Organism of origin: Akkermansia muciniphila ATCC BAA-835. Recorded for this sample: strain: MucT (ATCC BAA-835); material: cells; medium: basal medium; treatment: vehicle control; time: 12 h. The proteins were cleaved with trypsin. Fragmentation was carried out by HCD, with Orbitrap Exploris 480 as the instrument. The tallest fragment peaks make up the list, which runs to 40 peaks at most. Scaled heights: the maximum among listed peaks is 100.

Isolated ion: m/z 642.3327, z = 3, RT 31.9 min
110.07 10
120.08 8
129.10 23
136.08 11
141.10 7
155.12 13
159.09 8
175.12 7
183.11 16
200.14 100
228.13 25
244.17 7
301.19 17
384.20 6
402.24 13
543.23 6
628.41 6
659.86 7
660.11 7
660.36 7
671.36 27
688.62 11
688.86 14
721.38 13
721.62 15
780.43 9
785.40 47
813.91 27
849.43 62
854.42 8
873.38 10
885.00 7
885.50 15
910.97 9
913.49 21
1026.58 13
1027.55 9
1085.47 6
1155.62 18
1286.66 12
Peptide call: NIAGPWMELKNPC[+71.0371]VGPK
Confidence in the match: medium
Measured neutral mass: 1923.976 Da
Fragment matches: 129.10 [y1-H2O] | 159.09 [imm(W)] | 200.14 [a2] | 228.13 [b2] | 244.17 [y2] | 301.19 [y3] | 671.36 [y6] | 785.40 [y7] | 813.91 [y14^2] | 849.43 [y15^2] | 913.49 [y8] | 1026.58 [y9] | 1155.62 [y10] | 1286.66 [y11]